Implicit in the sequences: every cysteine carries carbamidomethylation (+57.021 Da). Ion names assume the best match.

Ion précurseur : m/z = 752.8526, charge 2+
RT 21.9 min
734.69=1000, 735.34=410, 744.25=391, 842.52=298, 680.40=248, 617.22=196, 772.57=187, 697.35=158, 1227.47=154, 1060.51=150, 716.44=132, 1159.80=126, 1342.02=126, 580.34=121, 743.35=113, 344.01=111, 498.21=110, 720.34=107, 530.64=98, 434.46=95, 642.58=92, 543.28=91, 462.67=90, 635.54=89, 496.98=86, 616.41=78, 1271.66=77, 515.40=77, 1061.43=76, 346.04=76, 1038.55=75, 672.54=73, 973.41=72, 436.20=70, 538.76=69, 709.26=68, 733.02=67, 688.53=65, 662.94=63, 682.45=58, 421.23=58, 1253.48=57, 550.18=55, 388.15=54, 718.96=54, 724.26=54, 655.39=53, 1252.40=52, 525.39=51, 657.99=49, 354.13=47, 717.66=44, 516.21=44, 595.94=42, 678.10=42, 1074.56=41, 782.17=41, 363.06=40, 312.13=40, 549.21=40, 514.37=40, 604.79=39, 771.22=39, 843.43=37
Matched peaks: y4 at 434.46; y8 at 842.52; y10 at 1060.51; y11 at 1159.80; y11++ at 580.34; b7 at 734.69; b12 at 1271.66; y6-H2O at 616.41; b5-H2O at 514.37; b7-H2O at 716.44; a6 at 635.54; precursor-H2O++ at 744.25; y8 13C at 843.43; y10 13C at 1061.43
First choice: TDEVSMAHEATVSK (confidence 0.99)
Elemental formula: C61H101N17O25S | Error: +2.1 ppm | Explained intensity: 39% | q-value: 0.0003 | Neutral mass: 1503.691 Da

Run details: Organism(s): Cutibacterium granulosum DSM 20700. The digesting enzyme was trypsin. Spectra were recorded on Orbitrap Fusion Lumos using CID fragmentation. Fragment masses are of low resolution, good to about 0.5 m/z.